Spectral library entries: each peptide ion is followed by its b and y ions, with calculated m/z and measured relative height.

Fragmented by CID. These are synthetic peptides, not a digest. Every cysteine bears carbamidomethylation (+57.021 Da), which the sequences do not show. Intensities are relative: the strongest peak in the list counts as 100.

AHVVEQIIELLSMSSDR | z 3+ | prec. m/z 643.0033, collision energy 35
189.093/1 "y3^2+"
204.124/1 "b4^2+"
209.103/1 "b2"
290.146/9 "y2"
298.129/3 "y5^2+"
308.172/1 "b3"
377.178/44 "y3"
389.216/4 "b7^2+"
398.187/6 "y7^2+"
407.240/1 "b4"
445.758/14 "b8^2+"
464.210/61 "y4"
510.280/26 "b9^2+"
519.250/4 "y9^2+"
536.283/7 "b5"
566.822/76 "b10^2+"
575.792/4 "y10^2+"
595.250/45 "y5"
623.364/100 "b11^2+"
632.334/13 "y11^2+"
664.341/12 "b6"
666.880/68 "b12^2+"
682.282/68 "y6"
696.364/3 "y12^2+"
732.400/16 "b13^2+"
775.916/76 "b14^2+"
777.425/29 "b7"
795.367/20 "y7"
810.419/22 "y14^2+"
819.432/15 "b15^2+"
876.945/5 "b16^2+"
890.509/10 "b8"
908.451/7 "y8"
928.483/3 "y16^2+"
1019.552/11 "b9"
1037.493/4 "y9"
1132.636/5 "b10"
1150.577/1 "y10"
1245.720/1 "b11"
1332.752/1 "b12"

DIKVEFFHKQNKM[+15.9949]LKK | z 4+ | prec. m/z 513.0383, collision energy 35
147.113/2 "y1"
179.110/1 "b3^2+"
179.114/1 "y4^3+"
229.118/10 "b2"
268.167/3 "y4^2+"
275.208/1 "y2"
293.166/1 "b5^2+"
302.513/1 "y7^3+"
332.215/2 "y5^2+"
339.512/3 "b8^3+"
345.211/1 "y8^3+"
357.213/4 "b3"
366.700/1 "b6^2+"
388.292/5 "y3"
389.236/4 "y6^2+"
439.920/10 "y10^3+"
440.234/10 "b7^2+"
453.266/24 "y7^2+"
456.282/31 "b4"
462.910/1 "b11^3+"
488.943/41 "y11^3+"
505.609/3 "b12^3+"
517.313/11 "y8^2+"
531.957/13 "y12^3+"
535.327/9 "y4"
572.811/7 "b9^2+"
585.324/31 "b5"
585.842/31 "y9^2+"
592.315/9 "b14^3+"
635.013/100 "b15^3+"
645.373/6 "y15^3+"
659.377/15 "y10^2+"
663.422/5 "y5"
693.862/5 "b11^2+"
732.393/19 "b6"
732.911/19 "y11^2+"
757.909/10 "b12^2+"
777.465/2 "y6"
797.432/14 "y12^2+"
831.427/2 "b13^2+"
846.966/18 "y13^2+"
879.461/6 "b7"
887.969/6 "b14^2+"
905.524/2 "y7"
911.014/1 "y14^2+"
952.017/1 "b15^2+"
967.556/1 "y15^2+"
1016.520/1 "b8"
1033.619/1 "y8"
1144.615/1 "b9"
1170.678/1 "y9"
1272.674/1 "b10"
1386.716/1 "b11"
1514.811/1 "b12"

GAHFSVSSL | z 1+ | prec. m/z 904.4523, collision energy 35
266.125/6 "b3"
306.166/1 "y3"
405.234/1 "y4"
413.193/29 "b4"
492.266/2 "y5"
500.225/27 "b5"
599.294/100 "b6"
639.335/8 "y6"
686.326/67 "b7"
773.358/64 "b8"
776.394/59 "y7"